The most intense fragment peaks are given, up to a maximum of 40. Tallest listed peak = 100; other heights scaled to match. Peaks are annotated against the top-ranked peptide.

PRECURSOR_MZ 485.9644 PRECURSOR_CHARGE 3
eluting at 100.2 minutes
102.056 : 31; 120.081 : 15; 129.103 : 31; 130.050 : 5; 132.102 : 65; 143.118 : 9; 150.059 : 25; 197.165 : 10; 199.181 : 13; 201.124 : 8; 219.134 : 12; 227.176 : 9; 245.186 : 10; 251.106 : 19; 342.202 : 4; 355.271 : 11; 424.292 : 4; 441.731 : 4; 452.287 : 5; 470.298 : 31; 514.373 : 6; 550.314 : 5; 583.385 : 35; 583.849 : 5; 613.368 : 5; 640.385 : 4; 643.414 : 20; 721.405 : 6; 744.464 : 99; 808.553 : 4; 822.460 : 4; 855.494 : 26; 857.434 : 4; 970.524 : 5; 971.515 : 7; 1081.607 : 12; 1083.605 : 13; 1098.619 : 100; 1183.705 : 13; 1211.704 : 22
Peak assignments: y(1) +L at 132.102, y(2) +L at 245.186, y(4) +RI at 514.373, y(5) +E at 643.414, y(6) +T at 744.464, b(3) +KLL at 355.271, b(4) +D at 470.298, b(5) +L at 583.385, b(9) at 1098.619, b(10) +I at 1211.704, y(2)-H2O at 227.176, y(7)-H2O at 855.494, y(9)-H2O at 1083.605, b(4)-H2O at 452.287, a(10) at 1183.705, int(LLD) at 342.202, imm. E at 102.056
Putative peptide: KLLDLETERILL (0.99)
Formula: C66H118N16O20 | Theoretical neutral mass: 1454.8708 Da | Precursor error: +0.4 ppm | Explained intensity: 70% | Cleavages seen: 9 of 11 | Protein match: Golgin subfamily A member 4 (GOLGA4, Q13439) | Species: Homo sapiens | Residues the ladder does not order: K1-L3

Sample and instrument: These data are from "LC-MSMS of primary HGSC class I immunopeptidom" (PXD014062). Material from Homo sapiens was analysed. The sample: material: ovarian tumor tissue; clinical group: high-grade serous ovarian carcinoma; extract: MHC class I immunoprecipitated peptides (W6/32). No protease was used to prepare these peptides. Analysis was carried out on Q Exactive HF.